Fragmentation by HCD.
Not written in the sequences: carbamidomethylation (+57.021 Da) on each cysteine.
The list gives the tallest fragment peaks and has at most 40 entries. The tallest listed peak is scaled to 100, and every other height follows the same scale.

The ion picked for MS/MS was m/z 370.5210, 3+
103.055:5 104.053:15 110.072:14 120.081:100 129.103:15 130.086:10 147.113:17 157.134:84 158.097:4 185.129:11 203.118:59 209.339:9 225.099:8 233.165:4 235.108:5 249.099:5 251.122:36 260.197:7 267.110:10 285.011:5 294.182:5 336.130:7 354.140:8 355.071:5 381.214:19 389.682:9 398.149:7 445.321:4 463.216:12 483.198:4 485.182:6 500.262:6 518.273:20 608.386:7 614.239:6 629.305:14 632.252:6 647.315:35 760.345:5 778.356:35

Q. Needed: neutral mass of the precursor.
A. Evaluating 3 × (m/z − 1.00728) gives 1108.541 Da.

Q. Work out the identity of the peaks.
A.
- y1 +K, 147.113
- y2 +F, 294.182
- y3 +S, 381.214
- y4 +H, 518.273
- y5 +E, 647.315
- y6 +M, 778.356
- y6++, 389.682
- y7++ +F, 463.216
- b2 +AI, 185.129
- y1-H2O, 129.103
- y1-NH3, 130.086
- y4-H2O, 500.262
- y5-H2O, 629.305
- y6-H2O, 760.345
- a2, 157.134
- int(HS), 225.099
- int(SF), 235.108
- int(EH-H2O), 249.099
- int(EH), 267.110
- int(EHS-H2O), 336.130
- int(EHS), 354.140
- int(MEH), 398.149
- int(MEHS), 485.182
- immonium M, 104.053
- immonium H, 110.072
- immonium F, 120.081

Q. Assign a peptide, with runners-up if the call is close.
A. AIFMEHSFK
Probability: 0.99

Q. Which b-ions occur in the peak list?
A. b2.

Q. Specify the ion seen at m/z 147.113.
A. mz=147.113; ion=y1; description=the last residue (K), charge 1+